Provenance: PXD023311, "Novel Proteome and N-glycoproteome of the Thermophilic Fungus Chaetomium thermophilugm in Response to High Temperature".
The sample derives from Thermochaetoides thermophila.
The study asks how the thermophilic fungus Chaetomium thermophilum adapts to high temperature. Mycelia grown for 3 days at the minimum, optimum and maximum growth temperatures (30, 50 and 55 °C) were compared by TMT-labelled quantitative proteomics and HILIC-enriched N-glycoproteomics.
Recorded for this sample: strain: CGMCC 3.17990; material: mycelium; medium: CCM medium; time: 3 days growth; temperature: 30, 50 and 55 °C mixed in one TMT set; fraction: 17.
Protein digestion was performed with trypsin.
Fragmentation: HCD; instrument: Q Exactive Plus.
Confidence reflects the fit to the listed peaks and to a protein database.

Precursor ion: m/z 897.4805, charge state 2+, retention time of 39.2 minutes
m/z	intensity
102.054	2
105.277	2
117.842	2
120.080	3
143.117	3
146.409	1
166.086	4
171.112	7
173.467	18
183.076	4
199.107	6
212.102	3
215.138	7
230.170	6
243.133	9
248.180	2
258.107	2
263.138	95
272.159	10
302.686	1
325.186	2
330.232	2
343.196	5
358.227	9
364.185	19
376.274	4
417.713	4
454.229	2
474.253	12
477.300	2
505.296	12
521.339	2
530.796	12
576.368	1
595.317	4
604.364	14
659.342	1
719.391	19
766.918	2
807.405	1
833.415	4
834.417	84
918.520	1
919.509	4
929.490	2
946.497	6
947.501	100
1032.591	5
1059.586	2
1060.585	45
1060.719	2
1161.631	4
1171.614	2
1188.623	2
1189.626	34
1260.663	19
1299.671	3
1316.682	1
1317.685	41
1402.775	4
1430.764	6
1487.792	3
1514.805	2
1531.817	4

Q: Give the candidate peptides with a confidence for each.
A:
1. (tmt)-QFVDDLLEAGITPF 99%

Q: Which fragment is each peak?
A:
- Imm-E, 102.054
- Imm-F, 120.080
- int. GI-CO, 143.117
- y1, 166.086
- int. GI, 171.112
- int. TP, 199.107
- int. IT, 215.138
- whole tag, 230.170
- int. LE, 243.133
- int. EAG, 258.107
- y2, 263.138
- int. GIT, 272.159
- a1, 330.232
- int. AGIT, 343.196
- b1, 358.227
- y3, 364.185
- a2, 477.300
- b2, 505.296
- a3, 576.368
- b3, 604.364
- b4, 719.391
- b5, 834.417
- a6, 919.509
- b6-H2O, 929.490
- b6, 947.501
- a7, 1032.591
- b7, 1060.585
- a8, 1161.631
- b8-H2O, 1171.614
- b8, 1189.626
- b9, 1260.663
- b10-H2O, 1299.671
- b10, 1317.685
- a11, 1402.775
- b11, 1430.764
- b12, 1531.817